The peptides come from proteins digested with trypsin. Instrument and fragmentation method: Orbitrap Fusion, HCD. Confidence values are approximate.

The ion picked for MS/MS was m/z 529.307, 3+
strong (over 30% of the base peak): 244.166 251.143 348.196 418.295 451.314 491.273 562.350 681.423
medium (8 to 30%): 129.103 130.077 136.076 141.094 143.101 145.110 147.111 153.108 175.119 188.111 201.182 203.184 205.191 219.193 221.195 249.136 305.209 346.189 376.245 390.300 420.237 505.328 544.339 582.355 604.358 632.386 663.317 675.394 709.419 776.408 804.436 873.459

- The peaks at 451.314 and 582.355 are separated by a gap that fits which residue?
  The separation is 131.041, consistent with methionine (M) at residue mass 131.040.

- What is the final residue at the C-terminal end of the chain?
  K, lysine.

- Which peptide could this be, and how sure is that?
  [iTRAQ8plex]-ADLAESIMK[iTRAQ8plex] (prob. 0.99)

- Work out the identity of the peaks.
    451.314 y1
  491.273 b2
  305.209 whole tag
  604.358 b3
  582.355 y2
  675.394 b4
  873.459 b6-H2O
  376.245 b1
  804.436 b5

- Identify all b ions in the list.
  b1, b2, b3, b4 and b5.

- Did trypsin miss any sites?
  None.

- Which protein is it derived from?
  L-lactate dehydrogenase A chain (LDHA, P00339), residues 257 to 265 (shared; other genes: 2).

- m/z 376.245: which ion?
  Ion b1 is the peak at m/z 376.245: the first residue (A), charge 1+.